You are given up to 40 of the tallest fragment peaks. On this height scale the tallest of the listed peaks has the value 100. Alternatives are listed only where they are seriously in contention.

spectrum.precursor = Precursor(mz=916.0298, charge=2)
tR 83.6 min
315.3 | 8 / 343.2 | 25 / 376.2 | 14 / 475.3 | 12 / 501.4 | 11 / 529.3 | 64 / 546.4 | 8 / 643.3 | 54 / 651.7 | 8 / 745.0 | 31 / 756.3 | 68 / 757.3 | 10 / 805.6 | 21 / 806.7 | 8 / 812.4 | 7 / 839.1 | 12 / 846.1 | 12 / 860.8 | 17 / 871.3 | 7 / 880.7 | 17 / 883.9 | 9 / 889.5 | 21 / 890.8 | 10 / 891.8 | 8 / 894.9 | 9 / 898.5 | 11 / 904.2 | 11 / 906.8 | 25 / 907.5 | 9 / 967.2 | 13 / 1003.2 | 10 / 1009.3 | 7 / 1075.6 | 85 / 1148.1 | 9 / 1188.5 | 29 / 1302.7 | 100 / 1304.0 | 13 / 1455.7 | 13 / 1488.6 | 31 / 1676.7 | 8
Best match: (tmt)-IWPGYNDLPAVK(tmt) (very high, 99%)
Error: +0.3 ppm; Explained intensity: 73%; Cleavages seen: 9 of 11; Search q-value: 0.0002; From protein: Cyclin-dependent kinase 11B (Cdk11b, P24788); Location: 650-661; Observed mass: 1830.045 Da; Stretches of unproven order: P3-Y5
Fragment assignments:
mz,ion
1302.7,y10
1075.6,b7
756.3,y5
529.3,b2
643.3,y4
745.0,y11++
1488.6,y11
1188.5,b8
906.8,precursor-H2O++
343.2,b1
376.2,y1
1455.7,b11
846.1,b5
475.3,y2
501.4,a2
757.3,y5 isotope
315.3,a1
546.4,y3
651.7,y10++
871.3,y6

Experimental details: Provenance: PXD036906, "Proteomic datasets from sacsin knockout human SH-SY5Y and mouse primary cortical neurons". The biological source of the sample is Mus musculus. The digestion used trypsin. Fragmentation was carried out by CID. The fragment scans are low resolution (about ±0.5 m/z).